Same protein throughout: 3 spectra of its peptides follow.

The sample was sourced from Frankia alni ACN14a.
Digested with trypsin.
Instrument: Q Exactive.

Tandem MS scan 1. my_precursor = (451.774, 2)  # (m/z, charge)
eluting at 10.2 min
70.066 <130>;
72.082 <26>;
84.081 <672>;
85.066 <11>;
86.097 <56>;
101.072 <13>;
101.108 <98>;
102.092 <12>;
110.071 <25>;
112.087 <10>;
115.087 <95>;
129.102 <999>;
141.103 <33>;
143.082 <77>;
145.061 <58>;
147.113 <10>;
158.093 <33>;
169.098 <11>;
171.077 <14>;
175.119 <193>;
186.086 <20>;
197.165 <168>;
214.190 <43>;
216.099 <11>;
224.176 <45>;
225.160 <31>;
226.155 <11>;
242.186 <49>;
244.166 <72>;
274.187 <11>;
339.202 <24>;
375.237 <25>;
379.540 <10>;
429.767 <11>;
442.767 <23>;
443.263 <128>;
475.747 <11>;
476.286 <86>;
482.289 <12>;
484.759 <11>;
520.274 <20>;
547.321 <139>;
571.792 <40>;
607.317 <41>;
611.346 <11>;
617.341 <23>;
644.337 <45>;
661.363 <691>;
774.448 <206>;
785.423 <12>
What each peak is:
72.08	immonium V
84.08	immonium K-NH3
86.10	immonium L/I
101.11	a1
112.09	immonium R-NH3
158.09	y1-NH3
175.12	y1
186.09	NA internal
214.19	a2
224.18	b2-H2O
225.16	b2-NH3
242.19	b2
274.19	y2
339.20	b3-NH3
375.24	y3
442.77	p-H2O^2+
443.26	p-NH3^2+
476.29	y4
547.32	y5
611.35	b6-H2O
644.34	y6-NH3
661.36	y6
774.45	y7
Plausible peptides:
- KINATTVR - 99%

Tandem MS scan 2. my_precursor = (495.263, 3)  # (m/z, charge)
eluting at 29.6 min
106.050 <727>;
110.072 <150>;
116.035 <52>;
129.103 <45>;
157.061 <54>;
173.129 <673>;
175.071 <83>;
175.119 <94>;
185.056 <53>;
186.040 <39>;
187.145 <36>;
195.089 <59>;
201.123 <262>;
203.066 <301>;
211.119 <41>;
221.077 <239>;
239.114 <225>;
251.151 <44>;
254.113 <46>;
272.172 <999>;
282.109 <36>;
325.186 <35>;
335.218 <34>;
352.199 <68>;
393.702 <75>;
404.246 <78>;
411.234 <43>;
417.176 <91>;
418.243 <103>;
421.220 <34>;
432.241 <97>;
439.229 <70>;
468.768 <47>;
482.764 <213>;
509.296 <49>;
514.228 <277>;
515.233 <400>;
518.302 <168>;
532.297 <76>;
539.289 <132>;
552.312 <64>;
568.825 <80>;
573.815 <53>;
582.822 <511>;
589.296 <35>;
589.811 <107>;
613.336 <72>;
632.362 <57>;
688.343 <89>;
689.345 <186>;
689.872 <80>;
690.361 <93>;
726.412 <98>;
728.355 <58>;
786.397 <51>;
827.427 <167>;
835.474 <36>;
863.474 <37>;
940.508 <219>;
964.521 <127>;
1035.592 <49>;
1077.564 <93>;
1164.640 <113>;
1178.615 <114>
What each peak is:
106.05	y1
110.07	immonium H
173.13	a2
201.12	b2
203.07	y2-H2O
211.12	TH-CO internal
221.08	y2
239.11	TH internal
251.15	HL internal
352.20	THL internal
404.25	b7^2+
411.23	a4
421.22	b4-H2O
439.23	b4
509.30	b9-H2O^2+
518.30	b9^2+
552.31	b5
573.82	b10-H2O^2+
582.82	b10^2+
632.36	b11^2+
689.87	b12^2+
1035.59	b9
1164.64	b10
Plausible peptides:
- TVTHLVRVEEVDS - 99%

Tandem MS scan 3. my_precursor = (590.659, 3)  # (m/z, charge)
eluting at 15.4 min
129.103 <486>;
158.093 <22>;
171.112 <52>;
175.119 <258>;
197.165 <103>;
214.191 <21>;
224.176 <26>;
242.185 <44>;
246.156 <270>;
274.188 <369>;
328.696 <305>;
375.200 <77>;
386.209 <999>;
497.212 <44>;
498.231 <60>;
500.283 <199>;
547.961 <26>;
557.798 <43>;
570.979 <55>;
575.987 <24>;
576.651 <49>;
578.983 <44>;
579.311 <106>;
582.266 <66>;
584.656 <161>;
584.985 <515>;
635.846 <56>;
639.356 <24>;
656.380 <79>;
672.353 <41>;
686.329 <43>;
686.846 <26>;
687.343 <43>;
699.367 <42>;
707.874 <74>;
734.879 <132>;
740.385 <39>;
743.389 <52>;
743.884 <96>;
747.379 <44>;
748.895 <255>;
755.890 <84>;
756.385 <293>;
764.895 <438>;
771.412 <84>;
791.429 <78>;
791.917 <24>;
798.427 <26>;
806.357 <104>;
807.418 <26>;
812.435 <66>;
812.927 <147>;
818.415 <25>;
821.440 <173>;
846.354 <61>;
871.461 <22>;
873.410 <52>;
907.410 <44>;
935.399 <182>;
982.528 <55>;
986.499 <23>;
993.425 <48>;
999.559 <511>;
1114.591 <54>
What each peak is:
158.09	y1-NH3
175.12	y1
214.19	a2
224.18	b2-H2O
242.19	b2
274.19	y2
328.70	y5^2+
386.21	y6^2+
498.23	DRPE internal
500.28	y4
547.96	y14^3+
557.80	b10^2+
584.66	p-H2O^3+
584.99	p-NH3^3+
635.85	b11^2+
639.36	y5-NH3
656.38	y5
672.35	y11^2+
699.37	y12-NH3^2+
707.87	y12^2+
740.39	b13-NH3^2+
748.90	b13^2+
755.89	y13-H2O^2+
756.39	y13-NH3^2+
764.90	y13^2+
771.41	y6
798.43	b14^2+
812.44	y14-H2O^2+
812.93	y14-NH3^2+
821.44	y14^2+
982.53	b9-NH3
999.56	b9
1114.59	b10
Plausible peptides:
- KINATTVRDDRPEVR - 99%

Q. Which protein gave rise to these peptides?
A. Large ribosomal subunit protein uL30 (rpmD, Q0RRQ3).

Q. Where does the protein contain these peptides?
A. KINATTVR (30-37), KINATTVRDDRPEVR (30-44), TVTHLVRVEEVDS (49-61).

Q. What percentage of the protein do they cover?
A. They cover 28 of 61 residues (46%).